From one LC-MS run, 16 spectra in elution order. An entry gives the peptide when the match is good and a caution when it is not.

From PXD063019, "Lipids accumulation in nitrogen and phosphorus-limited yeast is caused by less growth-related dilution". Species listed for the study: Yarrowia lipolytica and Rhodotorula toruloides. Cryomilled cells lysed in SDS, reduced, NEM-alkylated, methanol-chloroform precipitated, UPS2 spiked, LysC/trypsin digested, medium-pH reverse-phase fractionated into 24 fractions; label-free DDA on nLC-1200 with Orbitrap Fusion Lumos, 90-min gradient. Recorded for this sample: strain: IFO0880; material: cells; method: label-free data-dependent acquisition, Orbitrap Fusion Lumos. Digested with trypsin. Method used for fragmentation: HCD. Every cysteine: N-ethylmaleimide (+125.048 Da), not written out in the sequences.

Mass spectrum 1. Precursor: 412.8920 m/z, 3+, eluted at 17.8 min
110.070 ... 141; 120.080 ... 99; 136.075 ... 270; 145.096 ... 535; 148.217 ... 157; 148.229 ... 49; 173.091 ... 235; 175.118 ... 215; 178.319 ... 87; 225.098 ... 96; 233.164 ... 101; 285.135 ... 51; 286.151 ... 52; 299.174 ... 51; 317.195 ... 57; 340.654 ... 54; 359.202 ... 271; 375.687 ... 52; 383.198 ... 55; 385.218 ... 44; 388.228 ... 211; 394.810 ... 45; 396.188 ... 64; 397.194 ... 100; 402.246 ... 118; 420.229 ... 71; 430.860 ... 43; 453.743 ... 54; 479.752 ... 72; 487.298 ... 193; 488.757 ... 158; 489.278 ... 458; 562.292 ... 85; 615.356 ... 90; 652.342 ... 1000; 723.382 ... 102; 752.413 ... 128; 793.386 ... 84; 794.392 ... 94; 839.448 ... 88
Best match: LFHSHQVAAAR, firm, 99%
Formula: C55H85N19O14 | Calculated monoisotopic mass: 1235.6523 Da | Error: +1.5 ppm
Peaks accounted for: {"110.070": "immonium H", "120.080": "immonium F", "175.118": "y1", "233.164": "a2", "299.174": "int. QVA", "317.195": "y3", "375.687": "b6^2+", "388.228": "y4", "420.229": "y8^2+", "479.752": "y9-H2O^2+", "487.298": "y5", "488.757": "y9^2+", "562.292": "y10^2+", "615.356": "y6", "752.413": "y7", "839.448": "y8"}

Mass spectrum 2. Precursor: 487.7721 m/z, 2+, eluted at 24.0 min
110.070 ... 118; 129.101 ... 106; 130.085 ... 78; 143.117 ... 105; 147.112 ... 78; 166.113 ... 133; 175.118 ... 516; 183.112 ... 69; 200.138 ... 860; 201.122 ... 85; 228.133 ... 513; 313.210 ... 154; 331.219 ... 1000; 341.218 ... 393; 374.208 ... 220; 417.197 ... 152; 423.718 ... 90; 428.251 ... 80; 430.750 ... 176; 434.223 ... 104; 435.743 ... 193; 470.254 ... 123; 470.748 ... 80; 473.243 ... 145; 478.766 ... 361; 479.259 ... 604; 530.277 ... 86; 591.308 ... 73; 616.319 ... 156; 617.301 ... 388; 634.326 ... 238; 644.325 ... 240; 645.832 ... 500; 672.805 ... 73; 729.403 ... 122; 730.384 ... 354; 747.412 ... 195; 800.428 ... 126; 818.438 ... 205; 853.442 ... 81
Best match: NLLSTDRR, good, 90%
Formula: C39H71N15O14 | Calculated monoisotopic mass: 973.5305 Da | Error: -0.9 ppm
Peaks accounted for: {"175.118": "y1", "183.112": "int. LS-H2O", "200.138": "a2", "201.122": "int. LS", "228.133": "b2", "313.210": "y2-H2O", "331.219": "y2", "341.218": "b3", "374.208": "y6^2+", "417.197": "int. LSTD", "428.251": "b4", "430.750": "y7^2+", "478.766": "prec-H2O^2+", "479.259": "prec-NH3^2+", "616.319": "y5-H2O", "617.301": "y5-NH3", "634.326": "y5", "644.325": "b6", "729.403": "y6-H2O", "730.384": "y6-NH3", "747.412": "y6", "800.428": "b7"}

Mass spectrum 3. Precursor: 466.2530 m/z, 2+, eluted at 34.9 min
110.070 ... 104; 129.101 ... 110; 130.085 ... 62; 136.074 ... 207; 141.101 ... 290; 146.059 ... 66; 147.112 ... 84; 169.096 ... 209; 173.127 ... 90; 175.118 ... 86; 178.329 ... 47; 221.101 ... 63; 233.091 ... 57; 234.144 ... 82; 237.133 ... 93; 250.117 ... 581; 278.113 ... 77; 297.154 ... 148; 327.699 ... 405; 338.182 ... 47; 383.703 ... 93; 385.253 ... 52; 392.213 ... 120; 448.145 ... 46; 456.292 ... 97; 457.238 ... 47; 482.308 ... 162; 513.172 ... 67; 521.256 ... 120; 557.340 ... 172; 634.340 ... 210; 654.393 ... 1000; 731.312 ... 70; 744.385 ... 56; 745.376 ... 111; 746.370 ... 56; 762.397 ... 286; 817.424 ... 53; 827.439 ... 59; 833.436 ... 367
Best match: NYPTAPLR, good, 90%
Formula: C42H66N12O12 | Calculated monoisotopic mass: 930.4923 Da | Error: -0.9 ppm
Peaks accounted for: {"136.074": "immonium Y", "141.101": "int. AP-CO", "169.096": "int. AP", "175.118": "y1", "250.117": "a2", "278.113": "b2", "327.699": "y6^2+", "385.253": "y3", "456.292": "y4", "557.340": "y5", "654.393": "y6"}

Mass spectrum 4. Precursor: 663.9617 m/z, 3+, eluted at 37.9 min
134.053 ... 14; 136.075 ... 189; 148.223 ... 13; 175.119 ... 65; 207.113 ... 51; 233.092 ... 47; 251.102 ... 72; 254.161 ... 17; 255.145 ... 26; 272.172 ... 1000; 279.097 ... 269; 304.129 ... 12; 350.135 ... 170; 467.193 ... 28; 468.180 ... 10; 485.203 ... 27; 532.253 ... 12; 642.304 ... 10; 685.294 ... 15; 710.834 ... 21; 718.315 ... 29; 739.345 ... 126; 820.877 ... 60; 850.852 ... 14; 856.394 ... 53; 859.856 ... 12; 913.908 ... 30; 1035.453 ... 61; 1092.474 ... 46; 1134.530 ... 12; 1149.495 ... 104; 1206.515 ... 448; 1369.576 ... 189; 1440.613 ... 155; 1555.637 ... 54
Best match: YDAYGGGPGYGERPYDPR, good, 90%
Formula: C89H120N24O29 | Calculated monoisotopic mass: 1988.8653 Da | Error: -1.0 ppm
Peaks accounted for: {"136.075": "immonium Y", "175.119": "y1", "251.102": "a2", "254.161": "y2-H2O", "255.145": "y2-NH3", "272.172": "y2", "279.097": "b2", "350.135": "b3", "532.253": "y4-H2O", "710.834": "y13^2+", "739.345": "y14^2+", "820.877": "y15^2+", "850.852": "b16-H2O^2+", "856.394": "y16^2+", "859.856": "b16^2+", "913.908": "y17^2+", "1134.530": "y9-H2O", "1440.613": "b14"}

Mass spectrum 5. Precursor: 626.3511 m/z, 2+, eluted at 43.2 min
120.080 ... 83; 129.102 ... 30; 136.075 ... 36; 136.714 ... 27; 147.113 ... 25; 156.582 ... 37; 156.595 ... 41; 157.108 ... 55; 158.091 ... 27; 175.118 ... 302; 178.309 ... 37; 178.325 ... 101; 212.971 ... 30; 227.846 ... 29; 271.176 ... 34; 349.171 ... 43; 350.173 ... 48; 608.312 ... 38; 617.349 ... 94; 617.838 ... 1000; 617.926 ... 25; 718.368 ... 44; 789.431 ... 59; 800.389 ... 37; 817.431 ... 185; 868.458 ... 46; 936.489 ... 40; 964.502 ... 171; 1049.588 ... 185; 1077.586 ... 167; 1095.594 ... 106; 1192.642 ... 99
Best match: RVQNYGVFIR, good, 95%
Formula: C57H90N18O14 | Calculated monoisotopic mass: 1250.6884 Da | Error: -0.6 ppm
Peaks accounted for: {"120.080": "immonium F", "136.075": "immonium Y", "157.108": "y1-H2O", "158.091": "y1-NH3", "175.118": "y1", "271.176": "y2-NH3", "617.349": "prec-H2O^2+", "617.838": "prec-NH3^2+", "718.368": "b6", "789.431": "a7", "817.431": "b7", "868.458": "y7", "964.502": "b8", "1049.588": "a9", "1077.586": "b9", "1095.594": "y9"}

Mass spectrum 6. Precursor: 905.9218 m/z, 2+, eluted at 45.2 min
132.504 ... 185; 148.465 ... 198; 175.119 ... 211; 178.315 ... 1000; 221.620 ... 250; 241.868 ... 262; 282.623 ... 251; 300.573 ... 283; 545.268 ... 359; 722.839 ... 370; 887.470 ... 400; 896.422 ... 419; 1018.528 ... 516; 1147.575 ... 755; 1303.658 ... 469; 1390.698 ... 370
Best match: GYAESGVEGTNAVGMVNR, good, 90%
Formula: C74H119N23O28S | Calculated monoisotopic mass: 1809.8316 Da | Error: -1.4 ppm
Peaks accounted for: {"175.119": "y1", "1018.528": "y10", "1147.575": "y11", "1303.658": "y13", "1390.698": "y14"}

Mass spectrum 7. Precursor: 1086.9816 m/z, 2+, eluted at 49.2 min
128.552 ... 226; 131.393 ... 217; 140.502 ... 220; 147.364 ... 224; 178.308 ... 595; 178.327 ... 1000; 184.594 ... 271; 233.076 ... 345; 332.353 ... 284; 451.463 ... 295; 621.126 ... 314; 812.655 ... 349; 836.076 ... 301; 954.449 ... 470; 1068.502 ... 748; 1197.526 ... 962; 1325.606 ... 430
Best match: EVFEQSQQGDASSWQQYR, tentative, 60%
Peaks accounted for: {"954.449": "y7", "1197.526": "y10", "1325.606": "y11"}

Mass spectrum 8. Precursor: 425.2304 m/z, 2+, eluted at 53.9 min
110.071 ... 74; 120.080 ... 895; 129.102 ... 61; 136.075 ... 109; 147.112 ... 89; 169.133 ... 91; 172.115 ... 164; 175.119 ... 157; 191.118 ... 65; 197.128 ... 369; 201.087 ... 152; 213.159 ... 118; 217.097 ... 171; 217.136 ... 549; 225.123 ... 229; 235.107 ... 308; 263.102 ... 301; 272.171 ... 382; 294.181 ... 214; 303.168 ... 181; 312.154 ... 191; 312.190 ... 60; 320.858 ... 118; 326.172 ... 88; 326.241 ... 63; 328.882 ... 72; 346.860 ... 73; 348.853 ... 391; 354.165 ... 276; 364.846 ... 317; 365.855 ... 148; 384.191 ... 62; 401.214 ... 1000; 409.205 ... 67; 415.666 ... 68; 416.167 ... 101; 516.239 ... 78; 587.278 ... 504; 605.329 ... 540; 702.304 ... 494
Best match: MIPVDFK, tentative, 55%
Peaks accounted for: {"120.080": "immonium F", "129.102": "y1-H2O", "147.112": "y1", "217.136": "a2", "294.181": "y2", "303.168": "y5^2+", "312.154": "int. PVD", "409.205": "y3", "605.329": "y5"}

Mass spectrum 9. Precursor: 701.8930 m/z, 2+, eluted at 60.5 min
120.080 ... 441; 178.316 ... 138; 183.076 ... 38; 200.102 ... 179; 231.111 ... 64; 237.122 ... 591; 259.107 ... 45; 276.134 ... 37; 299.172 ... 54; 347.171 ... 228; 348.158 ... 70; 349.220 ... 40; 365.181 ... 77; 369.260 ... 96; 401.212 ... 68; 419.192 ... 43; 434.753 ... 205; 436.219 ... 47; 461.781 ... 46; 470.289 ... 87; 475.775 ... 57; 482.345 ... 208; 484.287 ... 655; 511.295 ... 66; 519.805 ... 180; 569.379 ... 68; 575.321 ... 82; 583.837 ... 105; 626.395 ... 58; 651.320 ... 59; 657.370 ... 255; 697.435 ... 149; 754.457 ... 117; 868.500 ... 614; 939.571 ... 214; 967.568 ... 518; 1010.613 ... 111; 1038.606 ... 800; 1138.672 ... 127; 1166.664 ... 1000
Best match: unknown

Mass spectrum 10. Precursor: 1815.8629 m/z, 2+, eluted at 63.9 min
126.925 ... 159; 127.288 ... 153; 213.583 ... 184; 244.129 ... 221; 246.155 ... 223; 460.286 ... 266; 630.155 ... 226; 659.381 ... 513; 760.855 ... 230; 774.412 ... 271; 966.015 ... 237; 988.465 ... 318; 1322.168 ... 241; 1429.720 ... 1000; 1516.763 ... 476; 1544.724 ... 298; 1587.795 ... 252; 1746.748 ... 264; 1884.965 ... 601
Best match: TAAIADSPSSSPGDSEATTPSLASPSAGETLDAQTIAR, good, 90%
Formula: C149H244N42O63 | Calculated monoisotopic mass: 3629.7180 Da | Error: -1.9 ppm
Peaks accounted for: {"244.129": "b3", "246.155": "y2", "460.286": "y4", "659.381": "y6", "774.412": "y7", "988.465": "b11", "1429.720": "y14", "1516.763": "y15", "1544.724": "y32^2+", "1587.795": "y16", "1746.748": "b19", "1884.965": "y19"}

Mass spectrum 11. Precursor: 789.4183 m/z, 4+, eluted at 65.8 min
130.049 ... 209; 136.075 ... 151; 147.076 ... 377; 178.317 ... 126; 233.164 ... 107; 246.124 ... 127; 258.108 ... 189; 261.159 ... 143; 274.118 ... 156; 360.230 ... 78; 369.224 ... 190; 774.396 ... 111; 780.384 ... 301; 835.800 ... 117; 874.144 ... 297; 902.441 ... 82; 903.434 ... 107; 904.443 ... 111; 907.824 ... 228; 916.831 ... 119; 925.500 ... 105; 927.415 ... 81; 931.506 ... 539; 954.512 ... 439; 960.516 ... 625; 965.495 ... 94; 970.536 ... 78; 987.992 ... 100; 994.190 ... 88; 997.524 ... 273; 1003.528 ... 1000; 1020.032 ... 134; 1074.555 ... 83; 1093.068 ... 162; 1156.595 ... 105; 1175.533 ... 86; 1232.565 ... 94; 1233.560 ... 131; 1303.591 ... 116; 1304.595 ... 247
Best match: no confident match

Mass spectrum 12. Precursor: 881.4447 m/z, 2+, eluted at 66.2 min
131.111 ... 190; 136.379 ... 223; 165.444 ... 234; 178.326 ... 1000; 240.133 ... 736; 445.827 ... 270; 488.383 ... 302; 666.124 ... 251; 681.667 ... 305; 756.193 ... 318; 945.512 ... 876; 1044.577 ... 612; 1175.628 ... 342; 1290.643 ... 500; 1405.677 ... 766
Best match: ASVVDDMVASNHLLYK, good, 90%
Formula: C77H124N20O25S | Calculated monoisotopic mass: 1760.8767 Da | Error: -1.1 ppm
Peaks accounted for: {"240.133": "b3-H2O", "945.512": "y8", "1044.577": "y9", "1175.628": "y10", "1290.643": "y11", "1405.677": "y12"}

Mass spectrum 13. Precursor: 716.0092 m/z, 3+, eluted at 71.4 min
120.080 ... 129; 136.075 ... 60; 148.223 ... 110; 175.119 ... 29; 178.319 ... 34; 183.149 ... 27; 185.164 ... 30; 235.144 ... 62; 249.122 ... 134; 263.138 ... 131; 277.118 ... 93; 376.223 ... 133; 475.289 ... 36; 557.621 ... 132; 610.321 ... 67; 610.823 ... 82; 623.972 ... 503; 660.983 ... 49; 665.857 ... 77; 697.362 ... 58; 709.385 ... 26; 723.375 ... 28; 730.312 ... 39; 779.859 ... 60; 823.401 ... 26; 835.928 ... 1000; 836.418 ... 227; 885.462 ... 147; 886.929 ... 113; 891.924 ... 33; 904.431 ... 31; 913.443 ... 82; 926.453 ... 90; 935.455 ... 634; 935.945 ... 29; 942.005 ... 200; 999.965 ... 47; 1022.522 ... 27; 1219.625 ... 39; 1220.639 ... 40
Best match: unknown

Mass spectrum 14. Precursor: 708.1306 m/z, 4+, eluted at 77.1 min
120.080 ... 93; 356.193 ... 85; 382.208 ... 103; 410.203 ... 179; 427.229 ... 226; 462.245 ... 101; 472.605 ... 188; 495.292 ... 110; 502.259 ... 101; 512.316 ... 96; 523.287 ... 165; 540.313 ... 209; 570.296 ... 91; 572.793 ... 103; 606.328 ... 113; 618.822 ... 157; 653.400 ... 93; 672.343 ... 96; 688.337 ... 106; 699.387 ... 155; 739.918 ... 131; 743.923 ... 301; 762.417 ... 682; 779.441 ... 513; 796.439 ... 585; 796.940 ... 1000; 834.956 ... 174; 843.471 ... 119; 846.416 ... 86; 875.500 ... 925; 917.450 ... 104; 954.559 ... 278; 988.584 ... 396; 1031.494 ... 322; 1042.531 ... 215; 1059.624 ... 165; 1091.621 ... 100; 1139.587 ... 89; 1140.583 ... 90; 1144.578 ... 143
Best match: FFSDHVLANLQAAPGAVHPIVQADAIK, good, 90%
Formula: C130H201N35O36 | Calculated monoisotopic mass: 2828.4973 Da | Error: -1.4 ppm
Peaks accounted for: {"120.080": "immonium F", "356.193": "int. NLQ", "427.229": "int. ANLQ", "462.245": "int. PGAVH", "472.605": "y14^3+", "572.793": "b10^2+", "672.343": "b12^2+", "743.923": "y15^2+", "779.441": "y16^2+", "834.956": "y17-NH3^2+", "843.471": "y17^2+", "846.416": "b7", "917.450": "b8", "954.559": "y9", "1031.494": "b9", "1091.621": "y10", "1144.578": "b10"}

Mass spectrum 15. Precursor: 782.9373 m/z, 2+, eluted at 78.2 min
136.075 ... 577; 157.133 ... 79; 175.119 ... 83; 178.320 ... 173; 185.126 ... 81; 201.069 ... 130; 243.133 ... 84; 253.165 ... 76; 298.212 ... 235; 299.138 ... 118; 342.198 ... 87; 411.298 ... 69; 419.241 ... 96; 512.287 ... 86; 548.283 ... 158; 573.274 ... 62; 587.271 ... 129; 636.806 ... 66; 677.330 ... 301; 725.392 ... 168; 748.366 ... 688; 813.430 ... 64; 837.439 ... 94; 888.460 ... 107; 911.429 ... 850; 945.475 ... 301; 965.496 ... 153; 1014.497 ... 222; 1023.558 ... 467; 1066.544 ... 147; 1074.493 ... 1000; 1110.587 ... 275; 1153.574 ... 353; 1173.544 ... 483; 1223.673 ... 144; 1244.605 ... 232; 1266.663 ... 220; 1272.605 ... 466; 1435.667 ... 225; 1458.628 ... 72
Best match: ELVLSPLADNPLQR, good, 85%
Formula: C69H117N19O22 | Calculated monoisotopic mass: 1563.8621 Da | Error: -1.3 ppm
Peaks accounted for: {"175.119": "y1", "243.133": "b2", "342.198": "b3", "512.287": "y9^2+", "813.430": "y7", "1023.558": "y9", "1110.587": "y10", "1223.673": "y11"}
Looks chimeric with: IRPEATGYGCVYYAEEMIR (3+, m/z 782.70): y3 419.241, y4 548.283, y5 677.330, b7 725.392, y6 748.366, b8 888.460, y7 911.429, b9 945.475, y8 1074.493, b11 1272.605, b12 1435.667

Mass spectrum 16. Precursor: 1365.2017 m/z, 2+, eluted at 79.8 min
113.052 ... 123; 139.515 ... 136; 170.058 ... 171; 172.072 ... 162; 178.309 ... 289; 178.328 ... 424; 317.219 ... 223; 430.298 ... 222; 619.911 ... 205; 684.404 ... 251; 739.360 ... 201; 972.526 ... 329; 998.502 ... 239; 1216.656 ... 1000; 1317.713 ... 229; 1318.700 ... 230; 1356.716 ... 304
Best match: LLESLQGEQATQNTPFLDENALVAK, good, 90%
Formula: C119H193N31O42 | Calculated monoisotopic mass: 2728.3919 Da | Error: -1.1 ppm
Peaks accounted for: {"317.219": "y3", "430.298": "y4", "684.404": "b6", "972.526": "y9", "998.502": "b9", "1216.656": "y11", "1317.713": "y12", "1356.716": "prec-NH3^2+"}